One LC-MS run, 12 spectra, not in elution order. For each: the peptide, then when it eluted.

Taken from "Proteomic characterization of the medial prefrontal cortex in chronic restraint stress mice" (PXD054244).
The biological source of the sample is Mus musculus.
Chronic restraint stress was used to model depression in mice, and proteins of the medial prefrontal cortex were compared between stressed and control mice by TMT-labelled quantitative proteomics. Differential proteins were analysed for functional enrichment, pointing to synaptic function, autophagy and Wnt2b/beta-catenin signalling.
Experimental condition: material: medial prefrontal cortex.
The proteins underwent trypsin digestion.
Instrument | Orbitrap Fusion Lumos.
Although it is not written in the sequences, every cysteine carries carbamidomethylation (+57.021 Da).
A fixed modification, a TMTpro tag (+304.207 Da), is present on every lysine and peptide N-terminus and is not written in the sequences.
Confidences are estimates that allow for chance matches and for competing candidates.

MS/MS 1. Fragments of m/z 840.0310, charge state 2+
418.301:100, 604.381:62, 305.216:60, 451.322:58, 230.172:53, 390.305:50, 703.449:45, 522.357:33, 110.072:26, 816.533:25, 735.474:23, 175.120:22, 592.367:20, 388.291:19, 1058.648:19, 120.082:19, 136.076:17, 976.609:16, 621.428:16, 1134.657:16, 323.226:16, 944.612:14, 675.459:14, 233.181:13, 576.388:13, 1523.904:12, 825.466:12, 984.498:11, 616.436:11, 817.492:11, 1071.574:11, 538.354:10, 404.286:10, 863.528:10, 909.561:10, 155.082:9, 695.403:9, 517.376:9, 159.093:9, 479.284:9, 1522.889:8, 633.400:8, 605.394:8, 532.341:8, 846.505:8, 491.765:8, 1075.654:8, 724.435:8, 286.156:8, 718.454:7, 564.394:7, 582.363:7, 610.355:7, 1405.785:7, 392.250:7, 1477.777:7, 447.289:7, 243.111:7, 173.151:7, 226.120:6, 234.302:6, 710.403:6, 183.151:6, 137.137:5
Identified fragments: y1 +K 451.322 | y2 +A 522.357 | y3 +V 621.428 | y4 +N 735.474 | y5 +Q 863.528 | y6 +L 976.609 | b1 +I 418.301 | b2 +W 604.381 | b3 +V 703.449 | b4 +L 816.533 | y5-NH3 846.505 | a1 390.305 | a2 576.388 | a3 675.459 | internal QN 243.111 | internal WV 286.156 | imm. W 159.093 | intact tag 305.216
Possible identities:
1. IWVLQNVAK - firm, 99%
Retention time: 50.4 min

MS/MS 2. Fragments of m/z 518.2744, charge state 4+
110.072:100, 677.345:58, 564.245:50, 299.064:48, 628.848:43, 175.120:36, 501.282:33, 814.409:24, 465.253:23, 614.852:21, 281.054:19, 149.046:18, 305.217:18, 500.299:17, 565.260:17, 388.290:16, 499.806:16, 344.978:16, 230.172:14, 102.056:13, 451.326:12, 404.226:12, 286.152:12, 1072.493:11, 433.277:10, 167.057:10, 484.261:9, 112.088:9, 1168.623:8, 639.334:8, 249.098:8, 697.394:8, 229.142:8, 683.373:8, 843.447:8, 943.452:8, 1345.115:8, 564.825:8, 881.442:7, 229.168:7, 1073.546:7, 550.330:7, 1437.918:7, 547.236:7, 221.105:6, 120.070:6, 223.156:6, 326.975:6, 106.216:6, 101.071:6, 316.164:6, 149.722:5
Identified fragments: y1 +R 175.120 | y3 +TQ 404.226 | y5 +LC 677.345 | y6 +H 814.409 | y7 +E 943.452 | y8 +E 1072.493 | b1 +C 465.253 | b3^2 +TK 499.806 | b5^2 +EE 628.848 | y2-NH3 286.152 | y4-NH3 547.236 | imm. Q 101.071 | imm. E 102.056 | imm. H 110.072 | imm. R-NH3 112.088 | intact tag 305.217
Possible identities:
1. CTKEEHLCTQR - firm, 99%
Retention time: 20.4 min

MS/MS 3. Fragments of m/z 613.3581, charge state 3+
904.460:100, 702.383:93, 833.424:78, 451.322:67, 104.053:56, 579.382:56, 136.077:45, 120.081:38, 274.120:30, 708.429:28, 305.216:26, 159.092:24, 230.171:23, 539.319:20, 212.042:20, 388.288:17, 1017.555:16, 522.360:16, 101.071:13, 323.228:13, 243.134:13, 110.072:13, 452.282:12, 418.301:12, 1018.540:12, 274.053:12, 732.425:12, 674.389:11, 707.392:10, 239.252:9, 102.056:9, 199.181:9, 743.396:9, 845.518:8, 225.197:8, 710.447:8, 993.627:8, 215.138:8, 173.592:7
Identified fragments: y1 +K 451.322 | y2 +A 522.360 | y3 +G 579.382 | y4 +E 708.429 | b1 +F 452.282 | b2 +S 539.319 | b3 +Y 702.383 | b4 +M 833.424 | b5 +A 904.460 | b6 +I 1017.555 | a3 674.389 | internal IE 243.134 | imm. E 102.056 | imm. M 104.053 | imm. F 120.081 | imm. Y 136.077 | intact tag 305.216
Possible identities:
1. FSYMAIIEGAK - good, 90%
Retention time: 54.5 min

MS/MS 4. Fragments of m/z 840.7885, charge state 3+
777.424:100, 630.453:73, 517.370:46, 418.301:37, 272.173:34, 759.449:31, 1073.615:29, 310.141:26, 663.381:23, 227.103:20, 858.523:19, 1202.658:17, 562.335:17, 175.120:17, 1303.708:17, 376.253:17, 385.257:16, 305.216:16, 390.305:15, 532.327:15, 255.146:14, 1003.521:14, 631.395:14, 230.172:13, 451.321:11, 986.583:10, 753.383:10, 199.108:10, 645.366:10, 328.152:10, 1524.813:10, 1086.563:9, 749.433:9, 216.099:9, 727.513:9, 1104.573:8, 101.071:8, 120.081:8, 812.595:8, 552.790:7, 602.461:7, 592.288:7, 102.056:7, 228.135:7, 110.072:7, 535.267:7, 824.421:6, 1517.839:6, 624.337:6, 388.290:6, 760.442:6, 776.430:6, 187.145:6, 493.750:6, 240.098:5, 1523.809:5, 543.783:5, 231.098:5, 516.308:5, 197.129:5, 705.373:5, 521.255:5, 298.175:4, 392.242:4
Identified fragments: y1 +R 175.120 | y2 +P 272.173 | y3 +L 385.257 | y4 +F 532.327 | y5 +V 631.395 | y6 +Q 759.449 | y7 +V 858.523 | y8 +Q 986.583 | y9 +S 1073.615 | y10 +E 1202.658 | y11 +T 1303.708 | y13 +TL 1517.839 | b1 +A 376.253 | b2 +W 562.335 | b3 +T 663.381 | b4 +N 777.424 | b6 +PE 1003.521 | b7 +T 1104.573 | y2-NH3 255.146 | b3-H2O 645.366 | b7-H2O 1086.563 | a4 749.433 | internal PE-CO 199.108 | internal TN 216.099 | internal PE 227.103 | internal QV 228.135 | internal ET 231.098 | internal PET-H2O 310.141 | internal PET 328.152 | imm. Q 101.071 | imm. E 102.056 | imm. F 120.081 | intact tag 305.216
Possible identities:
1. AWTNPETLTESQVQVFLPR - firm, 99%
Retention time: 55.7 min

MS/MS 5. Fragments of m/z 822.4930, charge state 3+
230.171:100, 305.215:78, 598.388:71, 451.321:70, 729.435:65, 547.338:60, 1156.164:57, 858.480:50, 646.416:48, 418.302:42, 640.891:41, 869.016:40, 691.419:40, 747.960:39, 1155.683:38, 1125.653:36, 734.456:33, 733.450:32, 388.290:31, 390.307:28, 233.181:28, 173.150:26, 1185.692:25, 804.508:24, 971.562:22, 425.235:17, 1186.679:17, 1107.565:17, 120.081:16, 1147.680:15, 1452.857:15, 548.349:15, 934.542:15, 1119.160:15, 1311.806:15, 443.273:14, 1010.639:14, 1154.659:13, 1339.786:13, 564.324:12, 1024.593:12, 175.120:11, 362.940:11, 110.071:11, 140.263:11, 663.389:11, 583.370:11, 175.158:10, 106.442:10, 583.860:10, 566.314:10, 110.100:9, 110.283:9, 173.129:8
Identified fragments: y1 +K 451.321 | y2 +F 598.388 | y3 +M 729.435 | y4 +E 858.480 | y5 +L 971.562 | y7 +TL 1185.692 | y12^2 1024.593 | b1 +L 418.302 | b2 +E 547.338 | b3 +V 646.416 | b4 +S 733.450 | b5^2 +K 583.370 | b6^2 +D 640.891 | b7^2 +T 691.419 | b8^2 +L 747.960 | b9^2 +L 804.508 | b10^2 +E 869.016 | b11^2 +M 934.542 | a1 390.307 | imm. F 120.081 | intact tag 305.215
Possible identities:
1. LEVSKDTLLEMFK - firm, 99%
Retention time: 57.3 min

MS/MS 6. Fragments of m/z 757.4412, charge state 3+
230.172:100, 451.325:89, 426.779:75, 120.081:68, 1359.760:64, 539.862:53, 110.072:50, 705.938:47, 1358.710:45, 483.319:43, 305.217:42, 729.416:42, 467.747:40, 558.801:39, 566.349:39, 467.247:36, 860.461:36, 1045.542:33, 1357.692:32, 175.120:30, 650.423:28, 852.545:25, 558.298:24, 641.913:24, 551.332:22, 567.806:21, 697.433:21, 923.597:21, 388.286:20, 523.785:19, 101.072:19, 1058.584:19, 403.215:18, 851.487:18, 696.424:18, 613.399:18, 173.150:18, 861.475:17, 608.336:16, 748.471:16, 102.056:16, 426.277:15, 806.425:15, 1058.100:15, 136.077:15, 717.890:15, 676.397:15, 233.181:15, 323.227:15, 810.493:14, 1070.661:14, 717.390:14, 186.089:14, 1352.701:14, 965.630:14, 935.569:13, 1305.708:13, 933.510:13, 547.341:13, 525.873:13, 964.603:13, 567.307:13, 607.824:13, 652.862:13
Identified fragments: y1 +K 451.325 | y2 +D 566.349 | y3 +Y 729.416 | y4 +M 860.461 | y6 +GQ 1045.542 | y8 +LF 1305.708 | b2 +KD 852.545 | b2^2 426.779 | b3 +L 965.630 | b3^2 483.319 | b4^2 +L 539.862 | b5^2 +F 613.399 | b6^2 +G 641.913 | b7^2 +Q 705.938 | b7-NH3^2 697.433 | imm. Q 101.072 | imm. F 120.081 | imm. Y 136.077 | intact tag 305.217
Possible identities:
1. KDLLFGQMYDK - firm, 99%
Retention time: 44.5 min

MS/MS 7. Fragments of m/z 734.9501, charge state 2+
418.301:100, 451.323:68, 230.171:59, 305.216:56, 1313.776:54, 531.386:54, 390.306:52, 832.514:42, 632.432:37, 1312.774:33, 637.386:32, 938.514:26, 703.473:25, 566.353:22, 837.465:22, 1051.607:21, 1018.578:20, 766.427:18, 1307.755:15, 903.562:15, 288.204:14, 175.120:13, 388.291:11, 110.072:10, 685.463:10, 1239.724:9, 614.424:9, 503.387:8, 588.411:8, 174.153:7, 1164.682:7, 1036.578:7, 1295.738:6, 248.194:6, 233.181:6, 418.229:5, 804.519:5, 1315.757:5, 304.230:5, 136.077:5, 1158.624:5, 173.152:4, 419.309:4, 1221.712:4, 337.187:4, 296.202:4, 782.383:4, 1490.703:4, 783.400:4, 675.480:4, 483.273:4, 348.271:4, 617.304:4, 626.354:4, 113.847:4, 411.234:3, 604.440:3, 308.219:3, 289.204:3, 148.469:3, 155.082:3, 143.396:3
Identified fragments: y1 +K 451.323 | y2 +D 566.353 | y3 +A 637.386 | y4 +E 766.427 | y5 +A 837.465 | y6 +T 938.514 | y7 +L 1051.607 | b1 +L 418.301 | b2 +L 531.386 | b3 +T 632.432 | b4 +A 703.473 | b5 +E 832.514 | b6 +A 903.562 | b7 +D 1018.578 | b3-H2O 614.424 | b4-H2O 685.463 | a1 390.306 | a2 503.387 | a3 604.440 | a4 675.480 | a5 804.519 | intact tag 305.216
Possible identities:
1. LLTAEADK - firm, 99%
Retention time: 36.5 min

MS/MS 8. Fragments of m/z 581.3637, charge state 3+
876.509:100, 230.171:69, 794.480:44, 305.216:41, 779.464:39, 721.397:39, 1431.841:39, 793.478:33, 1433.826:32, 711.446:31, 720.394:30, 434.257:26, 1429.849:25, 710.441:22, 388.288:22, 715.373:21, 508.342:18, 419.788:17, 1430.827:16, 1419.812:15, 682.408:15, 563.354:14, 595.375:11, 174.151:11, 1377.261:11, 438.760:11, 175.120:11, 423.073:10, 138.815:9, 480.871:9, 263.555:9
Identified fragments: y2 +GK 508.342 | y3 +S 595.375 | y4 +S 682.408 | y5 +P 779.464 | y6 +P 876.509 | y6^2 438.760 | b1 +E 434.257 | intact tag 305.216
Possible identities:
1. EKPPSSGK - firm, 99%
Retention time: 21.1 min

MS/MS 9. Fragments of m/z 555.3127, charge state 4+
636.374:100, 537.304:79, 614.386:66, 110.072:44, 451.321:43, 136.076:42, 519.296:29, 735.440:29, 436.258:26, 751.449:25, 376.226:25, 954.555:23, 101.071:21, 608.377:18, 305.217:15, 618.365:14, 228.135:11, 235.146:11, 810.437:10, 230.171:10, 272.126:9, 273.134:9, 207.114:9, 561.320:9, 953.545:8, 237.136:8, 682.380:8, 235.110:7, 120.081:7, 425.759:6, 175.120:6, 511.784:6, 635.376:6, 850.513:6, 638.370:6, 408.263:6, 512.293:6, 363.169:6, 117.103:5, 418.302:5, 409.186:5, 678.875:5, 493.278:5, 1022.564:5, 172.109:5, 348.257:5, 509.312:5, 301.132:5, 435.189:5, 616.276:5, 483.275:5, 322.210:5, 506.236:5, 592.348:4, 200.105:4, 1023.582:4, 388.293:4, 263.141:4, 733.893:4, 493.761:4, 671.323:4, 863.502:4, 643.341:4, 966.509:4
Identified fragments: y1 +K 451.321 | y2 +Y 614.386 | y3 +H 751.449 | y3^2 376.226 | y4 +V 850.513 | y4^2 425.759 | y5^2 +D 483.275 | y6 +G 1022.564 | y6^2 511.784 | y7^2 +V 561.320 | b1 +M 436.258 | b2 +T 537.304 | b3 +V 636.374 | b4 +V 735.440 | b5 +Q 863.502 | y10-NH3^2 733.893 | b2-H2O 519.296 | b3-H2O 618.365 | a1 408.263 | a2 509.312 | a3 608.377 | internal QA-CO 172.109 | internal QA 200.105 | internal AY-CO 207.114 | internal VQ 228.135 | internal AY 235.110 | internal YV-CO 235.146 | internal VH 237.136 | internal YV 263.141 | internal VGD 272.126 | internal HY-CO 273.134 | internal HY 301.132 | internal QAY 363.169 | internal GDVH 409.186 | internal YVGD 435.189 | imm. Q 101.071 | imm. H 110.072 | imm. Y 136.076 | intact tag 305.217
Possible identities:
1. MTVVQAYVGDVHYK - firm, 99%
Retention time: 44.0 min

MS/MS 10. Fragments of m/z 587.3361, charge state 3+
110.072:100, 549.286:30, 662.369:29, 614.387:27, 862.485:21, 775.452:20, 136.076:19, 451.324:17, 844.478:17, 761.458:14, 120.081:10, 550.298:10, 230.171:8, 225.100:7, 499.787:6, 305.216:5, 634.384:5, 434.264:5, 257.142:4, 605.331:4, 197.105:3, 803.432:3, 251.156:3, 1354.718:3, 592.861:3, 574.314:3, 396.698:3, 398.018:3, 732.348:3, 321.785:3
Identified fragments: y1 +K 451.324 | y2 +Y 614.387 | y3 +F 761.458 | b1 +E 434.264 | b2 +D 549.286 | b3 +L 662.369 | b4 +L 775.452 | b5 +S 862.485 | b5-H2O 844.478 | a3 634.384 | internal SH-CO 197.105 | internal SH 225.100 | imm. H 110.072 | imm. F 120.081 | imm. Y 136.076 | intact tag 305.216
Possible identities:
1. EDLLSHFYK - firm, 99%
Retention time: 43.9 min

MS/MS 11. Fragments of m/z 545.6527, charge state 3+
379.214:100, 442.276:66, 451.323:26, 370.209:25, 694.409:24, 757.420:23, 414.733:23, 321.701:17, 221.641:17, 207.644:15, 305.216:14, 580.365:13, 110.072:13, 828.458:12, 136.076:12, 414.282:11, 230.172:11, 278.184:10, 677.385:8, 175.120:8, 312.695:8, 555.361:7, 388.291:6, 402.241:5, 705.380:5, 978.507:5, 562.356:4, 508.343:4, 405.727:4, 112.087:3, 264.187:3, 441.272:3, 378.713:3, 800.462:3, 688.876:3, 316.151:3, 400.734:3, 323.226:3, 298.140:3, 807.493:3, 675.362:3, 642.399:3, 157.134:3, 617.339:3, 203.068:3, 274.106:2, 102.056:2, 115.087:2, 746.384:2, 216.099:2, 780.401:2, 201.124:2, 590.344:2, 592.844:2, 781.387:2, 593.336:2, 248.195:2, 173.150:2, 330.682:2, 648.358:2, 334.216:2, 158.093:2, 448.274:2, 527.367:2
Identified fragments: y1 +K 451.323 | y2 +E 580.365 | y3 +N 694.409 | y4 +I 807.493 | b1 +H 442.276 | b1^2 221.641 | b2 +L 555.361 | b2^2 278.184 | b3^2 +S 321.701 | b4 +D 757.420 | b4^2 379.214 | b5 +A 828.458 | b5^2 414.733 | y2-H2O 562.356 | y3-NH3 677.385 | b3-H2O^2 312.695 | b4-H2O^2 370.209 | b5-H2O^2 405.727 | a1 414.282 | a2 527.367 | a5 800.462 | internal LS 201.124 | internal SD 203.068 | internal SDA 274.106 | internal LSD-H2O 298.140 | internal LSD 316.151 | imm. E 102.056 | imm. H 110.072 | intact tag 305.216
Possible identities:
1. HLSDAINEK - firm, 99%
Retention time: 27.1 min

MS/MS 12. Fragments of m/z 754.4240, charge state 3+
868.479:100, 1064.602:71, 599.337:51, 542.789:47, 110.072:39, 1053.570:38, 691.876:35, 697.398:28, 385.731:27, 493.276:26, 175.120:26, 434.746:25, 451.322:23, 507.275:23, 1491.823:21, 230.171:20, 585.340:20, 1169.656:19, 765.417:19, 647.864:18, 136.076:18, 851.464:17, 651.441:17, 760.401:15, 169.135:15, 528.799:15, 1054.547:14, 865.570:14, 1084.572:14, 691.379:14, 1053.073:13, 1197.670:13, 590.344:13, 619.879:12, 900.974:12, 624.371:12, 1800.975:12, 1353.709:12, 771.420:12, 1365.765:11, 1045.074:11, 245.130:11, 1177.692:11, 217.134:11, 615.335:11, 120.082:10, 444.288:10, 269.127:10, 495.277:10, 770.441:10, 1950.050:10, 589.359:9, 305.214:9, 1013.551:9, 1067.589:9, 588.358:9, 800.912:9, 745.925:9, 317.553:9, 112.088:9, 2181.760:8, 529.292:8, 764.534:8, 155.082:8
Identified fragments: y1 +R 175.120 | y5 624.371 | y6 +F 771.420 | y7 +P 868.479 | y7^2 434.746 | y9 +PV 1064.602 | y10 +L 1177.692 | y10^2 589.359 | y13 +NEA 1491.823 | y16 +PPD 1800.975 | y16^2 900.974 | b4 770.441 | b4^2 385.731 | b6 +NE 1013.551 | b6^2 507.275 | b7 +A 1084.572 | b7^2 542.789 | b8 +L 1197.670 | b8^2 599.337 | b9^2 +P 647.864 | b10^2 +V 697.398 | b11^2 +P 745.925 | y7-NH3 851.464 | internal PF-CO 217.134 | internal PF 245.130 | internal PFLH 495.277 | imm. H 110.072 | imm. R-NH3 112.088 | imm. F 120.082
Possible identities:
1. RPPDNEALPVPFLHAQR - firm, 99%
Retention time: 36.7 min